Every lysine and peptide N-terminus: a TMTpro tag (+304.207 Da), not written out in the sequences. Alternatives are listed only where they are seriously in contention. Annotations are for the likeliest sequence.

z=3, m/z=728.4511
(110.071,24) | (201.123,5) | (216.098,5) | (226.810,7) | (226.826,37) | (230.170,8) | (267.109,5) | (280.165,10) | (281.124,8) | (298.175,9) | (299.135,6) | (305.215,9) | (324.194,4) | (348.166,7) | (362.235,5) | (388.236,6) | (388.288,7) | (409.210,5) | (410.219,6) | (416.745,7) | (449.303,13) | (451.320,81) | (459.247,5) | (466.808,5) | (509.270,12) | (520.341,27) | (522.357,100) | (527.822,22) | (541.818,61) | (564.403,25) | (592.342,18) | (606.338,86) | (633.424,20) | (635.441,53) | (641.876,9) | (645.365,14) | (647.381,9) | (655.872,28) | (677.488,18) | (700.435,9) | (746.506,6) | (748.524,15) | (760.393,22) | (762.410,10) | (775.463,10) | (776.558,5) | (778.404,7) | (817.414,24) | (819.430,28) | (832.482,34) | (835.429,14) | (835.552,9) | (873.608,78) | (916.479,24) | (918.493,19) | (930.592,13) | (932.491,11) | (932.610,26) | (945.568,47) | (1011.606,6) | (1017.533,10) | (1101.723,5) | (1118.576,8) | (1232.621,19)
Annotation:
y(1) 451.320
y(2) 564.403
y(3) 677.488
y(4) 776.558
y(5) 873.608
y(7) 1101.723
b(5) 775.463
b(6) 832.482
b(7) 945.568
b(8)²⁺ 541.818
b(9)²⁺ 606.338
b(10)²⁺ 655.872
int(SQ) 216.098
int(HE) 267.109
immonium H 110.071
tag ion 305.215
Proposed peptide: ASQLAGLHEVPVILK
Conf.: firm
Also possible: nothing close
Modified residues: only the fixed ones; Chemical formula: C88[13C]14H173N21[15N]4O26; Calculated monoisotopic mass: 2182.3335 Da; Bond coverage: 10 of 14; Order not fixed by the main ion series: A1-A5

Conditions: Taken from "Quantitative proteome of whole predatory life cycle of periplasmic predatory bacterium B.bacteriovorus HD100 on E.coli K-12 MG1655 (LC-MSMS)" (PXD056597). Species of origin: Bdellovibrio bacteriovorus HD100. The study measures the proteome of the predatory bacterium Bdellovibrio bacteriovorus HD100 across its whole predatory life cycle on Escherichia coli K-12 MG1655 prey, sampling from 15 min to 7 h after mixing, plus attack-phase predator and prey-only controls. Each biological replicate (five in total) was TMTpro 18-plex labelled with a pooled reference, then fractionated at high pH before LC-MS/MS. Conditions of this sample: strain: HD100 and K-12 MG1655; material: cell pellet; genotype: wild type; medium: Ca/HEPES buffer. The protease here was trypsin. Instrument = Orbitrap Fusion Lumos.